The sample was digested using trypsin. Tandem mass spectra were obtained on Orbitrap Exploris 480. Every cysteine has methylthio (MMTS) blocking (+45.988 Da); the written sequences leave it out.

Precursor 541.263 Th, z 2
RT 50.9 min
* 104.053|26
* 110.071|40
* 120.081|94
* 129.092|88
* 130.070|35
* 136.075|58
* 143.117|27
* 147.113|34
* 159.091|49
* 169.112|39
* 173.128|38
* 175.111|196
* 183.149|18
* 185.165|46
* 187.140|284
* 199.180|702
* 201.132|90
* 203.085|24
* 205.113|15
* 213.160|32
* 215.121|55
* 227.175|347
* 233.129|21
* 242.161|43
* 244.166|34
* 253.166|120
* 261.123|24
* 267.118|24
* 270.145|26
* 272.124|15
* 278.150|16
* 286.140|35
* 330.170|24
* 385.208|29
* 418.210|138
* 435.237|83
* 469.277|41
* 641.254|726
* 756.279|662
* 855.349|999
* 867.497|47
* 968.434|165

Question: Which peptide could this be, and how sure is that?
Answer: LLVDGCPYR (confidence 99%)

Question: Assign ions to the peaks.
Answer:
  435.237 y(3)
  641.254 y(5)
  756.279 y(6)
  855.349 y(7)
  968.434 y(8)
  227.175 b(2)
  418.210 y(3)-NH3
  199.180 a(2)
  185.165 int(LV-CO)
  213.160 int(LV)
  233.129 int(PY-CO)
  261.123 int(PY)
  272.124 int(VDG)
  385.208 int(LVDG)
  136.075 immonium Y

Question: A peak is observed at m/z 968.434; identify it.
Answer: m/z 968.434 = y(8); the last 8 residues (LVDGCPYR), charge 1+.

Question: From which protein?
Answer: Zona pellucida sperm-binding protein 4 (EOD39_20571, A0A444UV31, Acipenser ruthenus), residues 225 to 233.

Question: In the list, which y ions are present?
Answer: y3, y5, y6, y7 and y8.

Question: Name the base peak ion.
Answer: m/z 855.349 corresponds to y(7), i.e. the last 7 residues (VDGCPYR), charge 1+.